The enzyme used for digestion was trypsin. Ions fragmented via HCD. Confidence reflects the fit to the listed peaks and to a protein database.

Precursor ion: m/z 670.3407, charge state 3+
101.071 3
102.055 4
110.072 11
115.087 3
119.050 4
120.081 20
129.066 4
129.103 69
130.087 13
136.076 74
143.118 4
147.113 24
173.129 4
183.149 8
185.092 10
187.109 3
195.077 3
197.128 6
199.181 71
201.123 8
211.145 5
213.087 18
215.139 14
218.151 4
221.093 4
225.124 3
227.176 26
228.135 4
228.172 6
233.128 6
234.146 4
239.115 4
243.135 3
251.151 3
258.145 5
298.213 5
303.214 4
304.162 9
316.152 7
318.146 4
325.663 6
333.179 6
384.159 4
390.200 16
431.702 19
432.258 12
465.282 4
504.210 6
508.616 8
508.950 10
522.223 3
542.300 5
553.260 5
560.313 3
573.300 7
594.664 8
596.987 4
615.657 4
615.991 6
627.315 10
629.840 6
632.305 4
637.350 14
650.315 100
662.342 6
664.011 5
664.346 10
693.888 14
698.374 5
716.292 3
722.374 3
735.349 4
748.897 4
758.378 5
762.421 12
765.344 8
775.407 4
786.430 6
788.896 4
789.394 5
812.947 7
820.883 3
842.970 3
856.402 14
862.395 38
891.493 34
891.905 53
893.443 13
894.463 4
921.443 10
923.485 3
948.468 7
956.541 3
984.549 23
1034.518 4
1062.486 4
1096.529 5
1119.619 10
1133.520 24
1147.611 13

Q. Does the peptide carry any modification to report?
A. No modifications to list.

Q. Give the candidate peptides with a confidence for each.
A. LLAAERATTGYPDPYGGEK (near certain)

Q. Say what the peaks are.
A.
147.11 → y1+
333.18 → y3+
390.20 → y4+
553.26 → y5+
650.32 → y6+
325.66 → y6++
765.34 → y7+
862.40 → y8+
431.70 → y8++
820.88 → y15++
856.40 → y16++
948.47 → y18++
227.18 → b2+
298.21 → b3+
984.55 → b10+
1147.61 → b11+
129.10 → y1-H2O+
130.09 → y1-NH3+
258.15 → y2-H2O+
316.15 → y3-NH3+
632.31 → y6-H2O+
199.18 → a2+
1119.62 → a11+
185.09 → internal PD-CO
213.09 → internal PD
221.09 → internal GY
318.15 → internal GYP
504.21 → internal PYGGE
102.06 → Imm-E
136.08 → Imm-Y

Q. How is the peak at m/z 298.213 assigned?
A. m/z 298.213, ion b3+, the first 3 residues (LLA), charge 1+.

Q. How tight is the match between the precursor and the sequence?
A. A theoretical m/z of 670.3373 puts the error at +5.0 ppm.

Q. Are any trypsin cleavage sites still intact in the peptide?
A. Yes, 1; the enzyme did not cut after R6.